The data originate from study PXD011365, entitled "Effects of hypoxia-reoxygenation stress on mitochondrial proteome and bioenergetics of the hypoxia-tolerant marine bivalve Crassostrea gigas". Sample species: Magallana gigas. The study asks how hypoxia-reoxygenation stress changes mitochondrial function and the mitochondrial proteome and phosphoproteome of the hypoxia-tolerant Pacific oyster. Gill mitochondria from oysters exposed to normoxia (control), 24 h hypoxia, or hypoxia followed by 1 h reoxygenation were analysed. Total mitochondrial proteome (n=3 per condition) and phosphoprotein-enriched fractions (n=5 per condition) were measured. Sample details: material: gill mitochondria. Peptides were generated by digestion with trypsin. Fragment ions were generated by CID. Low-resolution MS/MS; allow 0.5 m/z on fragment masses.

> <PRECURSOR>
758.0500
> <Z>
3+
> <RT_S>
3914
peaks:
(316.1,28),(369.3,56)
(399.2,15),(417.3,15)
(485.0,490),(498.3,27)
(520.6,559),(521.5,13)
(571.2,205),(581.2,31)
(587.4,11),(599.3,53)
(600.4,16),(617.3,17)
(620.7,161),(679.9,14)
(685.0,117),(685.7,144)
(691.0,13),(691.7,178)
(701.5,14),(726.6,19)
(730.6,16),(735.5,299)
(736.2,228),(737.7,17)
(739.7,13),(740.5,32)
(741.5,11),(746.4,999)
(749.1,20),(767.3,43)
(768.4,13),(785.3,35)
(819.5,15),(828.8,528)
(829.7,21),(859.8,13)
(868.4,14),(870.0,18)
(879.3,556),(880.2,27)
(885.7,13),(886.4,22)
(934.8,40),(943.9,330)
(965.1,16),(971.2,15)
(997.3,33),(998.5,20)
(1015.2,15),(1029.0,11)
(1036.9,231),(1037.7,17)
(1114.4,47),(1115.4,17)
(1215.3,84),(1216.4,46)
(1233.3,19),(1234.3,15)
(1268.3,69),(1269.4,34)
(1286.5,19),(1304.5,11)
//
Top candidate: EAWETWTEVTAPQRGEILR - 0.99
Modified residues: none
Precursor error: -0.1 ppm
Matched intensity: 65%
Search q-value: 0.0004
Protein: aldehyde dehydrogenase (NAD(+)) (CGI_10015523, K1RNB6)
Organism: Magallana gigas
Measured neutral mass: 2271.128 Da
Interpreted peaks:
b3-H2O	369.3
y8^2	485.0
b4-H2O	498.3
y9^2	520.6
y10^2	571.2
b5-H2O	599.3
b5-H2O 13C	600.4
y11^2	620.7
y12^2	685.0
y17-H2O^3 or y17-NH3^3	685.7
y17^3	691.7
y13^2	735.5
b6-H2O	785.3
y14^2	828.8
y15^2	879.3
b7-H2O	886.4
y16^2	943.9
y17^2	1036.9
b9-H2O	1114.4
b9-H2O 13C	1115.4